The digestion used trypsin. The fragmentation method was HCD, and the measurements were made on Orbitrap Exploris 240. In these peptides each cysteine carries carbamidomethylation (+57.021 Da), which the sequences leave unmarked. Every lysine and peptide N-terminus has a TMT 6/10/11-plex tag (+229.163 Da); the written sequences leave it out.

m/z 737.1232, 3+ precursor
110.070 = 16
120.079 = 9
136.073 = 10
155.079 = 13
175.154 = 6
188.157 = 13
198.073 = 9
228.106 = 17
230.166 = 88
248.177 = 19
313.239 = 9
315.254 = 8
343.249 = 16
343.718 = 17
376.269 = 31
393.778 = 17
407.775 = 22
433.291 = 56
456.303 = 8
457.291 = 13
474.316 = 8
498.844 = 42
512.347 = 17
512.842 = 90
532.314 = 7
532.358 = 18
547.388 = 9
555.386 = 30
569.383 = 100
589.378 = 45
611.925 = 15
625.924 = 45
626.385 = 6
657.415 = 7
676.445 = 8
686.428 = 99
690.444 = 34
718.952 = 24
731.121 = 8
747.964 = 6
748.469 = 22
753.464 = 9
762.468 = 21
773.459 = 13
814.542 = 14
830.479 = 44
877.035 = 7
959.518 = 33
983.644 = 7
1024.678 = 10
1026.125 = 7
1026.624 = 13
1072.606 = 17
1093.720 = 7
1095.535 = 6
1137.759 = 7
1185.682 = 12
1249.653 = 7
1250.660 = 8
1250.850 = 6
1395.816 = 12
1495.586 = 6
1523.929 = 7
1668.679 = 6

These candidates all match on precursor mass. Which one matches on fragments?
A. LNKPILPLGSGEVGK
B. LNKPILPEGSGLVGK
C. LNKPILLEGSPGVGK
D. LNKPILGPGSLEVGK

LNKPILLEGSPGVGK, choice C.

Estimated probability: 99%
Fragment assignments: 376.27 [y1], 433.29 [y2], 532.36 [y3], 589.38 [y4], 686.43 [y5], 343.72 [y5^2], 773.46 [y6], 830.48 [y7], 959.52 [y8], 1072.61 [y9], 1185.68 [y10], 1395.82 [y12], 877.04 [y13^2], 343.25 [b1], 457.29 [b2], 814.54 [b3], 407.78 [b3^2], 456.30 [b4^2], 1024.68 [b5], 512.84 [b5^2], 1137.76 [b6], 569.38 [b6^2], 1250.85 [b7], 625.92 [b7^2], 690.44 [b8^2], 718.95 [b9^2], 1523.93 [b10], 762.47 [b10^2], 753.46 [b10-H2O^2], 315.25 [a1], 731.12 [p-H2O^3], 155.08 [int. PG], 230.17 [tag ion]